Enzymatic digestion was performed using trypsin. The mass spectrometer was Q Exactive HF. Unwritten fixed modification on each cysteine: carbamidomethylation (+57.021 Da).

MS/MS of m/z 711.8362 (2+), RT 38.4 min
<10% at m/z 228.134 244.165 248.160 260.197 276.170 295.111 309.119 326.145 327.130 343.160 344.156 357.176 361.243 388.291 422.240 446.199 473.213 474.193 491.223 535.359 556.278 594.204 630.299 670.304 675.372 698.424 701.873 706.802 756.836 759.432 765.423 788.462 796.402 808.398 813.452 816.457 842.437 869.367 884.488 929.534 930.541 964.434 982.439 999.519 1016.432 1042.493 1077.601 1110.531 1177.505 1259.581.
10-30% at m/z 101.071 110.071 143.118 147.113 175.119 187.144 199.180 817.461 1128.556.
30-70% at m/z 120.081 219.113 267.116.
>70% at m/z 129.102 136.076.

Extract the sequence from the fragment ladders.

The neutral mass calculated from the precursor m/z 711.8362 and charge 2+ is 1421.658 Da.

y series (read from the C-terminus; start 19.018, water plus a proton):
y1 147.113: +128.095 = K
y2 260.197: +113.084 = L/I
y3 388.291: +128.094 = K
y4 535.359: +147.068 = F
y5 698.424: +163.065 = Y
y6 813.452: +115.028 = D
y7 884.488: +71.036 = A
y8 999.519: +115.031 = D
y9 1128.556: +129.037 = E
Spacing between the final y ion and MH+: 294.11 = a gap (could be F + M(+15.99), or M + Y, in either order)

Reading, N- to C-terminus: [gap 294.11]EDADYFKLK (unresolved stretches are given as masses). Any L could be I.

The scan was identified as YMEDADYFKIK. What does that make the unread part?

- YM: calculated 294.104, observed 294.11
Calculated mass 1421.654 Da; observed 1421.658 Da.

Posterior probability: 0.99
Fragment ions: 147.11 y1, 260.20 y2, 388.29 y3, 535.36 y4, 698.42 y5, 813.45 y6, 884.49 y7, 999.52 y8, 1128.56 y9, 630.30 y10^2, 295.11 b2, 129.10 y1-H2O, 267.12 a2, 276.17 internal FK, 120.08 Imm-F, 136.08 Imm-Y
Probable co-eluting peptide: QTNFIGGGVNAITK/2 at m/z 710.39, with 248.16 y2, 344.16 b3, 361.24 y3, 491.22 b4, 759.43 y8, 816.46 y9